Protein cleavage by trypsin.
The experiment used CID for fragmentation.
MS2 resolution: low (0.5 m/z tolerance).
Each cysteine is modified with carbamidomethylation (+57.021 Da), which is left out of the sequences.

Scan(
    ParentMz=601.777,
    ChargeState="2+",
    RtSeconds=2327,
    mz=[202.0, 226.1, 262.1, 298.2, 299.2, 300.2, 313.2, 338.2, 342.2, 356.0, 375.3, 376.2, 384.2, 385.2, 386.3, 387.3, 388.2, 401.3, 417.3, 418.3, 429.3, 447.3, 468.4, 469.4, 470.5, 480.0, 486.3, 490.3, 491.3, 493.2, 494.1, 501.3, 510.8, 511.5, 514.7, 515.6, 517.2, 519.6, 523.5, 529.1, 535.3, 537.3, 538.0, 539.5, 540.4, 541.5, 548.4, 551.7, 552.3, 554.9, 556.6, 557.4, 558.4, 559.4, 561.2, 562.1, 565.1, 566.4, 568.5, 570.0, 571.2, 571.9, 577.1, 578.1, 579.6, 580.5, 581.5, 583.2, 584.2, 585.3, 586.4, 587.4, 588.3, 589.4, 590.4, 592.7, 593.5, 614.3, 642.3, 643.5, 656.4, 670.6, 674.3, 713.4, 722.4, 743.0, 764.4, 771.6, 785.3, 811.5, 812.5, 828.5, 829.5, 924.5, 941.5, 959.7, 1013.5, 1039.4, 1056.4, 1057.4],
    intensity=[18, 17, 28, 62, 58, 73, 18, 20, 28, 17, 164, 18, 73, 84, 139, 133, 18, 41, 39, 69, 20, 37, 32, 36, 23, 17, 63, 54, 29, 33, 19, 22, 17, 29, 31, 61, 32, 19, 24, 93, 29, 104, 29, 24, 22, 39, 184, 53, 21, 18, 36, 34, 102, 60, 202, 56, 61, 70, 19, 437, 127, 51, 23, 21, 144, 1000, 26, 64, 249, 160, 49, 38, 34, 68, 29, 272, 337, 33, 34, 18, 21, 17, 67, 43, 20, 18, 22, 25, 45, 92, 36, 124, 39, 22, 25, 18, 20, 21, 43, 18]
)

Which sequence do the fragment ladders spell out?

A neutral mass of 1201.539 Da follows from the precursor at m/z 601.777 with charge 2+.

y series (read from the C-terminus; start 19.018, water plus a proton):
y2 262.1: +243.1 = a gap consistent with D + K/Q, or E + N, or G + W, or R + S
y3 375.3: +113.2 = L/I
y4 490.3: +115.0 = D
y5 561.2: +70.9 = A
y6 674.3: +113.1 = L/I
y7 811.5: +137.2 = H
Delta (MH+ - last y): 391.0 = a stretch of undetermined residues

b ladder from the N-terminus, baseline proton = 1.007:
b ion 529.1: +528.1 = a stretch of undetermined residues
b ion 642.3: +113.2 = L/I
b ion 713.4: +71.1 = A
b ion 828.5: +115.1 = D
b ion 1056.4: +227.9 = a gap consistent with D + L/I, or E + V, or M + P, or N + N
Final b -> MH+ less water: 128.1 = K/Q

b 1056.4 plus y 262.1 differs from the neutral mass plus two protons by 114.9 = D

From these steps alone: {391.0}HLADLD(K/Q). L is written for L/I.

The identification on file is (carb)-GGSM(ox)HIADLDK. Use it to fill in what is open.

Gap 391.0 -> (carb)-GGSM(ox) (391.116)
Its calculated mass is 1201.540 Da, and the precursor gives 1201.539.

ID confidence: probable, 85%
What each peak is: 262.1 is y2 | 375.3 is y3 | 376.2 is y3 iso1 | 490.3 is y4 | 529.1 is b5 | 561.2 is y5 | 562.1 is y5 iso1 | 592.7 is parent-18(2+) | 642.3 is b6 | 643.5 is b6 iso1 | 656.4 is y6-18 | 674.3 is y6 | 713.4 is b7 | 811.5 is y7 | 812.5 is y7 iso1 | 828.5 is b8 | 829.5 is b8 iso1 | 1056.4 is b10 | 1057.4 is b10 iso1